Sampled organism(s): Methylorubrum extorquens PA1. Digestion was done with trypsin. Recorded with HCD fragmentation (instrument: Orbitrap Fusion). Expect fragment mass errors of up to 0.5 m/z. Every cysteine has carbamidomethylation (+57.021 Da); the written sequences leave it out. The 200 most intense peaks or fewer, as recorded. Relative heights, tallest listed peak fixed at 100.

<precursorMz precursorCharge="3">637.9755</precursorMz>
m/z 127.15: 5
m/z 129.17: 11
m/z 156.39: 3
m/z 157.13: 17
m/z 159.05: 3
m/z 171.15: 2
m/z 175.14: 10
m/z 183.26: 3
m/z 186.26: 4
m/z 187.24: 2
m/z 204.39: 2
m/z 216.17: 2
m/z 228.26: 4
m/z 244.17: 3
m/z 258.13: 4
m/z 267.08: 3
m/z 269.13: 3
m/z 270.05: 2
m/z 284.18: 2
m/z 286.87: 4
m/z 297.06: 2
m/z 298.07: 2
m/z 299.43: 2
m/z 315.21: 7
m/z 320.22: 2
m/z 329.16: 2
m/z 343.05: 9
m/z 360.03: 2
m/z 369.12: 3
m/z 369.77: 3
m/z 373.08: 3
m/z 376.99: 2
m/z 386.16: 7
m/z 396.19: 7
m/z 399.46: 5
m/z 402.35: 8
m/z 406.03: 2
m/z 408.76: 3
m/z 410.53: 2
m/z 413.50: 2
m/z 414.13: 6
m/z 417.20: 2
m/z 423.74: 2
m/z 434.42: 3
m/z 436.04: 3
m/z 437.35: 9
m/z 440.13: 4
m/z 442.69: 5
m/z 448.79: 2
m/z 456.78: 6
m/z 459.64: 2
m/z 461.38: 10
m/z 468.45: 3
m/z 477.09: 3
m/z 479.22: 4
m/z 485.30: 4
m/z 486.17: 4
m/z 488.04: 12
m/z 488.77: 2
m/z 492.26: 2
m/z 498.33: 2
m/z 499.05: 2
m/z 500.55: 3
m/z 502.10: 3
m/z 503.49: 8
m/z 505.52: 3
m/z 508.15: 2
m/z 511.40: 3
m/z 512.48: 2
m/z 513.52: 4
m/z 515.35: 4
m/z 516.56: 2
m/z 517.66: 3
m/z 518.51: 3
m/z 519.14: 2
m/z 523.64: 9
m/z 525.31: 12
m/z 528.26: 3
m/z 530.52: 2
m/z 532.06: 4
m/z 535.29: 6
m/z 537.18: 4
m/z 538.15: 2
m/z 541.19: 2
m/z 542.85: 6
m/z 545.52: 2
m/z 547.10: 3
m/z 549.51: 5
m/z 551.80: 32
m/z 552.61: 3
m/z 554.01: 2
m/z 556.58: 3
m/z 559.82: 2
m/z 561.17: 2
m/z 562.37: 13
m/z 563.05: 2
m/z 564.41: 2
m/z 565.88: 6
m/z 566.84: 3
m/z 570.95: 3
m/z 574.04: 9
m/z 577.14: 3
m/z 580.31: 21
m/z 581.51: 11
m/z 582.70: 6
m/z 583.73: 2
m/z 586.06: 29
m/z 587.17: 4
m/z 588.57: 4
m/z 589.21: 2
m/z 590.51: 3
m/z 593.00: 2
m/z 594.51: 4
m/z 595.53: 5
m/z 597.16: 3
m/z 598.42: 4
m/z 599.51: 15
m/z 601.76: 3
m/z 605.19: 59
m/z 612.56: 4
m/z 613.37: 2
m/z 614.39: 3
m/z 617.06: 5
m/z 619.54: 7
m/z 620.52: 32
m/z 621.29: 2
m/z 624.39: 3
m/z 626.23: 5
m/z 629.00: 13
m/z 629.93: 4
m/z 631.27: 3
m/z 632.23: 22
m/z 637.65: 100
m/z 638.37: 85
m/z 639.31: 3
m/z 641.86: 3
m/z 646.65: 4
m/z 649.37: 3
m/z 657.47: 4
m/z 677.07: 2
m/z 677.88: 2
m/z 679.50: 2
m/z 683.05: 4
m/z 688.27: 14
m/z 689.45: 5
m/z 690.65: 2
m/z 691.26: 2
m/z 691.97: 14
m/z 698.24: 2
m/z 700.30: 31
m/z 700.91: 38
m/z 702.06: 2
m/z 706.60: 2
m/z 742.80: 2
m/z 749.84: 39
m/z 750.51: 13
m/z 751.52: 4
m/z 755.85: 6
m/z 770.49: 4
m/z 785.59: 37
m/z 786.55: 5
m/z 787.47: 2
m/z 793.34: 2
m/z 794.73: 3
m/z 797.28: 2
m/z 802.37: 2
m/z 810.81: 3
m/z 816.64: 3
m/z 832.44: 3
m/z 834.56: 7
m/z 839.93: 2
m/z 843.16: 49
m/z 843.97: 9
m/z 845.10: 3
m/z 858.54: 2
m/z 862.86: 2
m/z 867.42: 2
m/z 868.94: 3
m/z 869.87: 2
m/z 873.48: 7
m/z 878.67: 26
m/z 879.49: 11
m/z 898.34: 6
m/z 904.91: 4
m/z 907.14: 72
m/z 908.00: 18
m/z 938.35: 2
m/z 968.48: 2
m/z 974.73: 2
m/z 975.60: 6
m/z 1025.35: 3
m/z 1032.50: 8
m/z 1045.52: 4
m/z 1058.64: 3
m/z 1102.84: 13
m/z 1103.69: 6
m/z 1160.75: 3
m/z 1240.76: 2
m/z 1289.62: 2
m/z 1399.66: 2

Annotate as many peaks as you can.
175.14	y1
402.35	y3
631.27	y5
688.27	y6
873.48	y8
437.35	y8++
488.04	y9++
1045.52	y10
523.64	y10++
1102.84	y11
551.80	y11++
620.52	y12++
1399.66	y13
700.30	y13++
749.84	y14++
785.59	y15++
843.16	y16++
562.37	y16+++
878.67	y17++
586.06	y17+++
907.14	y18++
605.19	y18+++
157.13	b2
228.26	b3
343.05	b4
414.13	b5
867.42	b9
938.35	b10
755.85	b16++
396.19	b5-H2O
129.17	a2
315.21	a4
386.16	a5
580.31	b18+++ or y17-H2O+++
689.45	y6 isotope
1103.69	y11 isotope

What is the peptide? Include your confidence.
VGADAVCHGATGKGNDQVR
Confidence: 99%

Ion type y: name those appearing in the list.
y1, y3, y5, y6, y8, y9, y10, y11, y12, y13, y14, y15, y16, y17 and y18.

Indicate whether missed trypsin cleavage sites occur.
Number missed: 1, directly after K13.

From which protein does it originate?
Argininosuccinate synthase (argG, A0A1S1P3R3), residues 118 to 136.